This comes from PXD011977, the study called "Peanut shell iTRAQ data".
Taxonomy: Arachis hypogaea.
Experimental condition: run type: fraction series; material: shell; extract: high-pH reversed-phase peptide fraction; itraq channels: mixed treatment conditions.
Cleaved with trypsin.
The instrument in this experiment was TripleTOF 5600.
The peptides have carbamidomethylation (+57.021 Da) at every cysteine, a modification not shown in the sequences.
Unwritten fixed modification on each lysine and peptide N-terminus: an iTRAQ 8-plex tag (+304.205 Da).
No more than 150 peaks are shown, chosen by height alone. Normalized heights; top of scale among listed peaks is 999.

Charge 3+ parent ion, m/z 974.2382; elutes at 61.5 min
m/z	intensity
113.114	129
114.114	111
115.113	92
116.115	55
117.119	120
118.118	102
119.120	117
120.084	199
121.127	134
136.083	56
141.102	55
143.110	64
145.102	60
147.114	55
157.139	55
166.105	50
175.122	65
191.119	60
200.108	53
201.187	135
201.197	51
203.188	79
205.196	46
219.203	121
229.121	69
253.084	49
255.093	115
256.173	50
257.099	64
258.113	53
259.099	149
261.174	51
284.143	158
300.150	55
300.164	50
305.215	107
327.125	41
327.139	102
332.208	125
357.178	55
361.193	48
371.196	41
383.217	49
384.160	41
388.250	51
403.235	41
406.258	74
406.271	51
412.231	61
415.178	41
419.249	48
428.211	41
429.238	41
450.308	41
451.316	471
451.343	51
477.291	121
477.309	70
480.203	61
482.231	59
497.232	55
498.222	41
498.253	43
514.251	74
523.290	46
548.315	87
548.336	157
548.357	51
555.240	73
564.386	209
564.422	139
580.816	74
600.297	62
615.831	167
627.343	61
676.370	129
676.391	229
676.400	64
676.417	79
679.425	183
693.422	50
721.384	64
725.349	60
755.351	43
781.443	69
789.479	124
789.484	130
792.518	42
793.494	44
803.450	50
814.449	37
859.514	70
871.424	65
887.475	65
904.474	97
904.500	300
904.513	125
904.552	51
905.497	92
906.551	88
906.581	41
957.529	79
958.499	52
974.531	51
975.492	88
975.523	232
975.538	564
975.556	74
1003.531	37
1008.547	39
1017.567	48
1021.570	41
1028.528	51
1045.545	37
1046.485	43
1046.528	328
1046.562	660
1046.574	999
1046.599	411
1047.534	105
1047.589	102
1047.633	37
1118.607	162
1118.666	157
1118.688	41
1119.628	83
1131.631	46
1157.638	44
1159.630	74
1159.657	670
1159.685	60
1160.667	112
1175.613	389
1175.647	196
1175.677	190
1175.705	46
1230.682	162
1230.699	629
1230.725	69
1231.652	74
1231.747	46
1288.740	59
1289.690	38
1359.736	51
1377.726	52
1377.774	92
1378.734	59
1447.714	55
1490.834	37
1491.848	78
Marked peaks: 451.316 (y1 +K), 679.425 (y3 +DL), 792.518 (y4 +L), 906.551 (y5 +N), 1021.570 (y6 +D), 1175.647 (y8 +GP), 1288.740 (y9 +I), 406.258 (b1 +T), 477.291 (b2 +A), 548.336 (b3 +A), 676.391 (b4 +Q), 789.479 (b5 +L), 904.500 (b6 +D), 1046.574 (b8 +AA), 1159.657 (b9 +L), 1230.699 (b10 +A), 1377.774 (b11 +F), 1490.834 (b12 +L), 388.250 (y4-NH3^2), 1157.638 (y8-H2O), 887.475 (b6-NH3), 957.529 (b7-H2O), 958.499 (b7-NH3), 1359.736 (b11-H2O), 357.178 (int QLD), 403.235 (int ALAF), 428.211 (int AQLD), 555.240 (int PDNLD), 113.114 (reporter ion), 114.114 (reporter ion), 115.113 (reporter ion), 116.115 (reporter ion), 117.119 (reporter ion), 118.118 (reporter ion), 119.120 (reporter ion), 905.497 (b6 M+1), 1160.667 (b9 M+1)
ID: TAAQLDAALAFLAAIGPDNLDLK
Estimated probability: 99%
Elemental formula: C118[13C]14H218N32[15N]2O39
Explained intensity: 36%
Protein's organism: Arachis hypogaea
Order taken from the database: G16-P17, D21-L22